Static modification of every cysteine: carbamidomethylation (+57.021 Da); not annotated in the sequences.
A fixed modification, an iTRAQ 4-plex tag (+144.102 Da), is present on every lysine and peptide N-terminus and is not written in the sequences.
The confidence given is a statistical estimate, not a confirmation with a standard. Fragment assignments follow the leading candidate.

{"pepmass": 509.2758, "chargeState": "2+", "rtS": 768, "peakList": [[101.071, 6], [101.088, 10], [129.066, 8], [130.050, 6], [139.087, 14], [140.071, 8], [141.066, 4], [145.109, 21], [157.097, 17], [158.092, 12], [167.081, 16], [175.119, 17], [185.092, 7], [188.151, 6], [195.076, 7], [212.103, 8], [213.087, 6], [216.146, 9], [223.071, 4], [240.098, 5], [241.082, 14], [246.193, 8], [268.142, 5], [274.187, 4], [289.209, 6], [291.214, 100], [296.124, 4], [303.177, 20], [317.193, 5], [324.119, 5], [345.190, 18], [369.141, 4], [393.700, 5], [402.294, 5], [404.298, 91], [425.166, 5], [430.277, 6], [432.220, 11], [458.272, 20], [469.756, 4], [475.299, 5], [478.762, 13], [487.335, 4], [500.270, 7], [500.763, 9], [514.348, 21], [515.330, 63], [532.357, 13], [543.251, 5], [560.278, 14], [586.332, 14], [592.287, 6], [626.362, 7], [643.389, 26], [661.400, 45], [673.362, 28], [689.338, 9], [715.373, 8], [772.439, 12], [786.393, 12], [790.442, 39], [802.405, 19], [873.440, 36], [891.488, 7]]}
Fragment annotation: 673.362 [y6], 145.109 [intact tag], 458.272 [b3], 303.177 [y3], 802.405 [y7], 345.190 [b2], 175.119 [y1], 586.332 [b4], 560.278 [y5], 158.092 [y1-NH3], 432.220 [y4], 500.763 [precursor-NH3++], 216.146 [b1], 715.373 [b5], 500.270 [precursor-H2O++], 188.151 [a1], 430.277 [a3], 101.071 [immonium Q], 543.251 [y5-NH3], 317.193 [a2]
Proposed peptide: AELQEGAR (confidence 0.99)
Modifications: only the fixed ones; Formula: C39[13C]3H72N13[15N]O15; Calculated monoisotopic mass: 1016.5373 Da; Protein: Apolipoprotein A-I (APOA1, P02647)

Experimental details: Sampled organism(s): Homo sapiens. Conditions of this sample: material: brain vessel tissue; groups in itraq mix: control and three intracranial aneurysm subgroups (pooled). The digestion used trypsin. The spectra come from LTQ Orbitrap, and fragmentation was by HCD.